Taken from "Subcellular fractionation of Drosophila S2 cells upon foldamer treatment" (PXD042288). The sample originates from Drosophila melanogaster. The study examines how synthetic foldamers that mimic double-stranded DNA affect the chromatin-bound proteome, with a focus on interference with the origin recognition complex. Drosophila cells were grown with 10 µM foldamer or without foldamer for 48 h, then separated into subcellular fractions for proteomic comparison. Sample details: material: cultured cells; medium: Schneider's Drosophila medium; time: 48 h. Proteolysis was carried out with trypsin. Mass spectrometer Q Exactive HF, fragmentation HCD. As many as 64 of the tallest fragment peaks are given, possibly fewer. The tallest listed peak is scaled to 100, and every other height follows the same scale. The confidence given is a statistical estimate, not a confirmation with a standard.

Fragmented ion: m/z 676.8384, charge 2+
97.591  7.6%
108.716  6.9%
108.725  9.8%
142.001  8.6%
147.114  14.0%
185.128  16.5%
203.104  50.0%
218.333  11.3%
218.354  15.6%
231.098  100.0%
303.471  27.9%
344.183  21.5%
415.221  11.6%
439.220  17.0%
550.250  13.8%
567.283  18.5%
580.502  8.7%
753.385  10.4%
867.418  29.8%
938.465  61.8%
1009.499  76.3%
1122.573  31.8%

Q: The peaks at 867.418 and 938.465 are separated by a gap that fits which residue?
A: The interval measures 71.047 and matches alanine (A), residue mass 71.037.

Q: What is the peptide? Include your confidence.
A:
1) TEIAANSVQYEK (confidence 99%)

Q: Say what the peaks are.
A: b(2) (231.098), y(9) (1009.499), y(8) (938.465), a(2) (203.104), y(10) (1122.573), y(7) (867.418), b(3) (344.183), y(4) (567.283), y(3) (439.220), internal-IA (185.128), y(1) (147.114), y(4)-NH3 (550.250), b(4) (415.221), y(6) (753.385)

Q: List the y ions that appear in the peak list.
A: y1, y3, y4, y6, y7, y8, y9 and y10.